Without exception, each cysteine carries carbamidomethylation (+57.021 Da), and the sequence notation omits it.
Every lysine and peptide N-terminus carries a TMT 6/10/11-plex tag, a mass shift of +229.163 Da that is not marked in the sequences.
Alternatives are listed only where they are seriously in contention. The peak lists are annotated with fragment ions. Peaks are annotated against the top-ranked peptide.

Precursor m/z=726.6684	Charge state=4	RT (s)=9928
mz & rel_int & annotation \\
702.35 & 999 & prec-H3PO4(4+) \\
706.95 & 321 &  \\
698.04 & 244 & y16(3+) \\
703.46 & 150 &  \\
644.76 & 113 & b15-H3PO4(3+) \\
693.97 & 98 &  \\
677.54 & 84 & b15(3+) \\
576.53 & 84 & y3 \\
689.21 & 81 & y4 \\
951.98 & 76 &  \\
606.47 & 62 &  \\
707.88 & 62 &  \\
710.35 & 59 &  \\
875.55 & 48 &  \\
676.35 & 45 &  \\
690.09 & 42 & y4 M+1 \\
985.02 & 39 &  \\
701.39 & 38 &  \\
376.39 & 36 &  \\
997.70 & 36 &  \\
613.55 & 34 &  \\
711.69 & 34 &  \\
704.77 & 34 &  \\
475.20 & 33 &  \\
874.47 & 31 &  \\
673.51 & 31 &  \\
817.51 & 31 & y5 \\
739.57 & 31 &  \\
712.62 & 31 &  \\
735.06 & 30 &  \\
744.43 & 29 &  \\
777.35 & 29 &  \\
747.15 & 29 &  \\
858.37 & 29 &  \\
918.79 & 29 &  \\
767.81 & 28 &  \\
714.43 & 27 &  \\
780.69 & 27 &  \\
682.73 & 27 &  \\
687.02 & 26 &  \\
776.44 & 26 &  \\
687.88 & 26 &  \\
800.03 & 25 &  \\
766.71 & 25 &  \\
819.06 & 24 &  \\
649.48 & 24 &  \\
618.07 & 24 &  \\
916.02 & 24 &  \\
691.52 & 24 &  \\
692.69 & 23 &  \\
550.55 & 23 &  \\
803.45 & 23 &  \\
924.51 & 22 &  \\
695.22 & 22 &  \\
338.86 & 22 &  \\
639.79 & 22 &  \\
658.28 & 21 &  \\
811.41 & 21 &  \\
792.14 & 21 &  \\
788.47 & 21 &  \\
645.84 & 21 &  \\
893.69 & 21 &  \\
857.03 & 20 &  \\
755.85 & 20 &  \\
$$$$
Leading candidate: TIVIRPPFLRPEVS(+79.97)DGQITVK (55%); else T(+79.97)IVIRPPFLRPEVSDGQITVK (40%)
Source protein: Palmitoyltransferase ZDHHC5 (Zdhhc5, Q8VDZ4)
Location: 261-281
Organism: Mus musculus
Precursor neutral mass: 2902.644 Da

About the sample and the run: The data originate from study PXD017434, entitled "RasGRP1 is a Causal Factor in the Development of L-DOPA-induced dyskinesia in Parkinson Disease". Sample species: Mus musculus. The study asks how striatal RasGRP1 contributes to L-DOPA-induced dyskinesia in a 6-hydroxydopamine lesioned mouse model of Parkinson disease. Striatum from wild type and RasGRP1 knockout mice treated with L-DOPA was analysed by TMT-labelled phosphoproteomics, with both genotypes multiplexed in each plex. Sample conditions: material: striatum; treatment: L-DOPA; extract: phosphopeptide enrichment (Fe-NTA). The proteins underwent trypsin digestion. MS/MS on Orbitrap Fusion, fragmentation by CID. The fragment scans are low resolution (about ±0.5 m/z).